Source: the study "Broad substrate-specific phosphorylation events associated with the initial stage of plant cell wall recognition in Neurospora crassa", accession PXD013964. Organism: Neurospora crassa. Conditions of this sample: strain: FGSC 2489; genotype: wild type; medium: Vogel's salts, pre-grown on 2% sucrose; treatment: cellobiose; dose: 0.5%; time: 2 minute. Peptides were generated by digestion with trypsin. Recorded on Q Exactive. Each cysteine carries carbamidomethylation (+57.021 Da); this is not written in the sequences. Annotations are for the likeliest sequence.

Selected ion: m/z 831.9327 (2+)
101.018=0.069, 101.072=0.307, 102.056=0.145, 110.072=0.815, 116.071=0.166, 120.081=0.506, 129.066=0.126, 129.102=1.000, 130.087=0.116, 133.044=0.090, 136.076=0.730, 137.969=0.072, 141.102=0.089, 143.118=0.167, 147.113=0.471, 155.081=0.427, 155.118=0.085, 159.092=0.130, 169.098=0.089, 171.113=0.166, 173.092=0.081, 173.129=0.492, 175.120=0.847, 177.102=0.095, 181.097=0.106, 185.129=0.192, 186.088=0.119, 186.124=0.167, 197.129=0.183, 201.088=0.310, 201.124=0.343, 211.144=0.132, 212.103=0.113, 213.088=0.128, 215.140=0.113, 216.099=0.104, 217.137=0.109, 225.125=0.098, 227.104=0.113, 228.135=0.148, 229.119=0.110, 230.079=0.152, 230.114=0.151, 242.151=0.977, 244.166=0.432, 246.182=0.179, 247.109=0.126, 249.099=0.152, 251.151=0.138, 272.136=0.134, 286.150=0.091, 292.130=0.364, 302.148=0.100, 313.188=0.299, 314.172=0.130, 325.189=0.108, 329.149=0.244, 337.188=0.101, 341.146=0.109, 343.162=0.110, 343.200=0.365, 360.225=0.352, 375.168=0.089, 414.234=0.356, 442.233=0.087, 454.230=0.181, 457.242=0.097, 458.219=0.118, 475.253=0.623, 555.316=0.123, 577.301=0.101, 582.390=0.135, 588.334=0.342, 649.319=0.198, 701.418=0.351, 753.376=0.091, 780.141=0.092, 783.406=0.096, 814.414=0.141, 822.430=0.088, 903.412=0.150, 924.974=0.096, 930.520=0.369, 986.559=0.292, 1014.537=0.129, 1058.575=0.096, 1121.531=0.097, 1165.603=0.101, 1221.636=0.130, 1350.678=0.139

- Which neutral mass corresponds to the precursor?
  A neutral mass of 1661.851 Da follows from (m/z − 1.00728) × 2.

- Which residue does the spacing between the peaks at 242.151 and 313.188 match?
  Gap: 71.037 | Match: alanine (A) | Residue mass: 71.037

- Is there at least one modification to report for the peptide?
  Modifications to report: none.

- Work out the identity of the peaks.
  147.113 y1 +K | 246.182 y2 +V | 360.225 y3 +N | 475.253 y4 +D | 588.334 y5 +I | 701.418 y6 +L | 930.520 y8 +TQ | 1058.575 y9 +Q | 1221.636 y10 +Y | 1350.678 y11 +E | 129.066 b2 +GA | 242.151 b3 +I | 313.188 b4 +A | 442.233 b5 +E | 129.102 y1-H2O | 130.087 y1-NH3 | 343.200 y3-NH3 | 457.242 y4-H2O | 458.219 y4-NH3 | 101.072 a2 | 414.234 a5 | 314.172 internal-IAE | 343.162 internal-IDN | 102.056 imm E | 136.076 imm Y

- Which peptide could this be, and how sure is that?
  {"GAIAEYQTQLIDNVK": "strong, 90%"}

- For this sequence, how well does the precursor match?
  Calculated m/z: 831.9385; error: -7.0 ppm.

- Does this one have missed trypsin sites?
  None were missed.